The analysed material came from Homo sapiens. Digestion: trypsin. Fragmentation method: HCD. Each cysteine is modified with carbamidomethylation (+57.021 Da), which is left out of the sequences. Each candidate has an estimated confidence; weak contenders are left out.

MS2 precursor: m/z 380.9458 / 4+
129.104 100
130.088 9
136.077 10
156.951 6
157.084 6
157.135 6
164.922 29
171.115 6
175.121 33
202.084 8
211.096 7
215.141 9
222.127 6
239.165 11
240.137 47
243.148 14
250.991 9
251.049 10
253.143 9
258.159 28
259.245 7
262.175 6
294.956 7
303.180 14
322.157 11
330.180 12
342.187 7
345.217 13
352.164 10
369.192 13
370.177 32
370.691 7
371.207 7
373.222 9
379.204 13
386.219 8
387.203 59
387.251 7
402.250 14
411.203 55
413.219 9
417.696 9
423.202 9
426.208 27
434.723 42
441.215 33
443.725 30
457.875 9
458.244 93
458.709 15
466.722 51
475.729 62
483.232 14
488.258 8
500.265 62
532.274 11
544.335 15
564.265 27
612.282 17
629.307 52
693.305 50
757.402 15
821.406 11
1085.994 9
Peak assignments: y1 at 175.121, y2 at 322.157, y4 at 564.265, y5 at 693.305, y6 at 821.406, y6 2+ at 411.203, y7 2+ at 475.729, y8 2+ at 532.274, b2 at 243.148, b3 at 330.180, b4 at 387.203, b5 at 458.244, y2-CH4SO at 258.159, y3-CH4SO at 386.219, y4-CH4SO at 500.265, y5-CH4SO at 629.307, y6-CH4SO at 757.402, y6-CH4SO 2+ at 379.204, y7-CH4SO 2+ at 443.725, y7-H2O 2+ at 466.722, b4-H2O at 369.192, b4-NH3 at 370.177, b5-NH3 at 441.215, int NS at 202.084
Candidate sequences:
1) KNSGALEKENQM(+15.99)R - firm
Calculated monoisotopic mass: 1519.7413 Da
Share of listed intensity explained: 58%
Backbone bonds with an ion: 10 of 12
Source protein: Heme oxygenase 2 (HMOX2, P30519)
Location: 17-29
Residues whose order the peaks leave open: K1-N2, N10-Q11